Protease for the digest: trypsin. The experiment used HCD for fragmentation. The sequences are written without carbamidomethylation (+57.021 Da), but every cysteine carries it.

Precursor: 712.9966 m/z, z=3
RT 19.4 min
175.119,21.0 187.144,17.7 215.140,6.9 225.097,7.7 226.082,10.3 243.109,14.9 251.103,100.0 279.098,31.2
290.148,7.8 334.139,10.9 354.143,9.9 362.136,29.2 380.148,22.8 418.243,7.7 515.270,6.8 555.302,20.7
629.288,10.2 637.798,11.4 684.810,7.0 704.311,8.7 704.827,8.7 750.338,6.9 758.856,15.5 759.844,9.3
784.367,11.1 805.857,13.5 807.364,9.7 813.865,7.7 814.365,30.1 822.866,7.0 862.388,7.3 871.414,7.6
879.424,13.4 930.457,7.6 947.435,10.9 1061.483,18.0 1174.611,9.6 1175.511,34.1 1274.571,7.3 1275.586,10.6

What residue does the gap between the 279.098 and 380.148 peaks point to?
Gap: 101.050 | Match: threonine (T) | Residue mass: 101.048

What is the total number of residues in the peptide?
Peptide length = 17 residues.

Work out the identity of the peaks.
{"y(1)": 175.119, "y(2)": 290.148, "y(3)": 418.243, "y(4)": 555.302, "y(6)": 784.367, "y(7)": 947.435, "y(8)": 1061.483, "y(9)": 1175.511, "y(10)": 1274.571, "y(10)²⁺": 637.798, "y(12)²⁺": 758.856, "y(13)²⁺": 822.866, "y(14)²⁺": 879.424, "b(2)": 279.098, "b(3)": 380.148, "y(10)-NH3²⁺": 629.288, "y(12)-NH3²⁺": 750.338, "y(13)-H2O²⁺": 813.865, "y(13)-NH3²⁺": 814.365, "b(3)-H2O": 362.136, "a(2)": 251.103, "int TL-CO": 187.144, "int TL": 215.140, "int QN": 243.109}

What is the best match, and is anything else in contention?
DYTLQNQVNNYNDHKDR
Confidence: confident, 99%

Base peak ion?
The peak at m/z 251.103 is assigned to a(2), which represents the first 2 residues (DY), charge 1+, minus CO.